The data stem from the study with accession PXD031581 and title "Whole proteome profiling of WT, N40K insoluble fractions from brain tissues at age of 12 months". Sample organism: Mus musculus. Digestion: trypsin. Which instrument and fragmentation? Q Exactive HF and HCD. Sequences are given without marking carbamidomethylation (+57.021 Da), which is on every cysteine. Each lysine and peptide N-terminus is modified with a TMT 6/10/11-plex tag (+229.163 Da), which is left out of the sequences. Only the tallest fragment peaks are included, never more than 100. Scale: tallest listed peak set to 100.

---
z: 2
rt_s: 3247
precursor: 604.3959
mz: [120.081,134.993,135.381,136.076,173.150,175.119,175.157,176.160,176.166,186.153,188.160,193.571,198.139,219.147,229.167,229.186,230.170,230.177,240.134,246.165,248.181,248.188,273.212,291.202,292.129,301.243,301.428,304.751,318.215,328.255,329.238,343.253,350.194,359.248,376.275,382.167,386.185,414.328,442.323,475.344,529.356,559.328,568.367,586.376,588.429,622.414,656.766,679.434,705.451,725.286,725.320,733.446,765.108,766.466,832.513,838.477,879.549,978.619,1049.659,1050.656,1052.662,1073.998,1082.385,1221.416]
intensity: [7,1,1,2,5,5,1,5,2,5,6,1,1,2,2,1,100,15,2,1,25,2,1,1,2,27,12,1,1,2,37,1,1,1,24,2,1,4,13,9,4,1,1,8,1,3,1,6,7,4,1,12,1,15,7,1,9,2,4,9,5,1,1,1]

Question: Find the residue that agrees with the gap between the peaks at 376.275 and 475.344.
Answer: Gap 99.069: valine (V), residue mass 99.068.

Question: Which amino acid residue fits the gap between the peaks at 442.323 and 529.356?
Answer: Between the peaks lies a gap of 87.033, matching serine (S), for which the residue mass is 87.032.

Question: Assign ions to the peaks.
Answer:
ion	m/z
y1 +K	376.275
y2 +V	475.344
y3 +F	622.414
y4 +G	679.434
y5 +S	766.466
y6 +I	879.549
b1 +V	329.238
b2 +I	442.323
b3 +S	529.356
b4 +G	586.376
b5 +F	733.446
b6 +V	832.513
y1-NH3	359.248
b4-H2O	568.367
a1	301.243
a2	414.328
a5	705.451
internal SGF	292.129
imm(F)	120.081
cleaved tag	230.170

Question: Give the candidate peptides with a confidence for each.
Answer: {"VISGFVK": "very high"}